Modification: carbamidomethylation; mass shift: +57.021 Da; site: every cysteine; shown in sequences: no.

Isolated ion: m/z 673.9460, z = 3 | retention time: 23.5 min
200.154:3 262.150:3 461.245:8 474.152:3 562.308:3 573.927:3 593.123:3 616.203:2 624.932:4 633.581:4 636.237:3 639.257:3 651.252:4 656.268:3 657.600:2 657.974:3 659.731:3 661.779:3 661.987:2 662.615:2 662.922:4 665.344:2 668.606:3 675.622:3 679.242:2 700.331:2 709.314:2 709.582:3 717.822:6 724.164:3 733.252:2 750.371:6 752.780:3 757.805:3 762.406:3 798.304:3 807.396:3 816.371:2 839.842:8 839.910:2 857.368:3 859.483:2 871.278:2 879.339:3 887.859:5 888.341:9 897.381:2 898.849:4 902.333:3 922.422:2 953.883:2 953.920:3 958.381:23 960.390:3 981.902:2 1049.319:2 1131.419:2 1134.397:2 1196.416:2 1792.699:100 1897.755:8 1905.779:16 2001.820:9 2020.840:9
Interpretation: NIDY[+79.9663]Y[+79.9663]RLDGSTTAQSR (0.99)
Modifications: phosphorylation on Y4 and phosphorylation on Y5
Elemental formula: C78H124N24O35P2
Theoretical neutral mass: 2018.8136 Da
Share of listed intensity explained: 47%
Protein's organism: Homo sapiens
Observed mass: 2018.816 Da
Fragment matches:
200.154 3 unassigned
262.150 3 y2+
461.245 8 y4+
474.152 3 unassigned
562.308 3 unassigned
573.927 3 unassigned
593.123 3 unassigned
616.203 2 unassigned
624.932 4 unassigned
633.581 4 unassigned
636.237 3 unassigned
639.257 3 unassigned
651.252 4 unassigned
656.268 3 unassigned
657.600 2 unassigned
657.974 3 unassigned
659.731 3 unassigned
661.779 3 unassigned
661.987 2 unassigned
662.615 2 unassigned
662.922 4 unassigned
665.344 2 unassigned
668.606 3 unassigned
675.622 3 unassigned
679.242 2 b10++
700.331 2 unassigned
709.314 2 y12-NH3++
709.582 3 unassigned
717.822 6 y12++
724.164 3 unassigned
733.252 2 unassigned
750.371 6 y7+
752.780 3 unassigned
757.805 3 unassigned
762.406 3 unassigned
798.304 3 unassigned
807.396 3 y8+
816.371 2 unassigned
839.842 8 unassigned
839.910 2 unassigned
857.368 3 unassigned
859.483 2 unassigned
871.278 2 unassigned
879.339 3 unassigned
887.859 5 y14-H2O++
888.341 9 y14-NH3++
897.381 2 unassigned
898.849 4 unassigned
902.333 3 unassigned
922.422 2 y9+
953.883 2 unassigned
953.920 3 unassigned
958.381 23 unassigned
960.390 3 unassigned
981.902 2 unassigned
1049.319 2 unassigned
1131.419 2 unassigned
1134.397 2 unassigned
1196.416 2 b8-NH3+
1792.699 100 y14+
1897.755 8 unassigned
1905.779 16 y15+
2001.820 9 unassigned
2020.840 9 unassigned

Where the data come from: Sample source (organism): Homo sapiens. Experimental condition: strain: HEK293T; material: cell lysate; extract: TiO2 phosphopeptide enrichment. The peptides come from proteins digested with trypsin.